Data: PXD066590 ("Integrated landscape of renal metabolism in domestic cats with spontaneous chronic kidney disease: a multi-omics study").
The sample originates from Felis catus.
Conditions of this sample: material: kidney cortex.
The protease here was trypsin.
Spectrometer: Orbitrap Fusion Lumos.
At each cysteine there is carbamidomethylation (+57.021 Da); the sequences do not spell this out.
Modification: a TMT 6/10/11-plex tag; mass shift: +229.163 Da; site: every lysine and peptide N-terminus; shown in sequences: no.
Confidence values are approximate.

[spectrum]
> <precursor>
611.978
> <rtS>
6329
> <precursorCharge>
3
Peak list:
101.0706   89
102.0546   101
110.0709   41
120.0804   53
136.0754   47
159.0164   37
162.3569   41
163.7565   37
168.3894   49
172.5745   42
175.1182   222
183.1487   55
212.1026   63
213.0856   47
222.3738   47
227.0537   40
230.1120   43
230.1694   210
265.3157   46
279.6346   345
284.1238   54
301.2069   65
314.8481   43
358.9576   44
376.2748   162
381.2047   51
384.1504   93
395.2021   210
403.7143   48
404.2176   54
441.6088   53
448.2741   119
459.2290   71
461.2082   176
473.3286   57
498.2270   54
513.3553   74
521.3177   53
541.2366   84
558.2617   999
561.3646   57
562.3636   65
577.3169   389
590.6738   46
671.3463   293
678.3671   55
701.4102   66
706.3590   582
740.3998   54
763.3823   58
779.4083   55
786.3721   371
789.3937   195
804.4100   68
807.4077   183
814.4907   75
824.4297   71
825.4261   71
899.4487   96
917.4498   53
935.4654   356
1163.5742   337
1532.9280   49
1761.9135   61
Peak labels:
- y1, 175.12
- y5, 461.21
- y6, 558.26
- y6^2, 279.63
- y7, 671.35
- y8, 786.37
- y9, 899.45
- b1, 301.21
- b2, 448.27
- b3, 577.32
- b4, 706.36
- b5, 807.41
- b6, 935.47
- b8, 1163.57
- y6-NH3, 541.24
- b5-H2O, 789.39
- b6-H2O, 917.45
- a4, 678.37
- a5, 779.41
- int(PGG), 212.10
- int(TQ), 230.11
- int(PGGGD), 384.15
- imm(Q), 101.07
- imm(E), 102.05
- imm(F), 120.08
- intact tag, 230.17
Top hit: AFEETQIDIPGGGDR
Confidence in the match: almost certain, 99%
Runners-up: -
PTMs: only the fixed ones | Monoisotopic mass: 1832.9107 Da | Share of listed intensity explained: 71% | Backbone bonds with an ion: 11 of 14 | Organism: Felis catus | Order taken from the database: G11-D14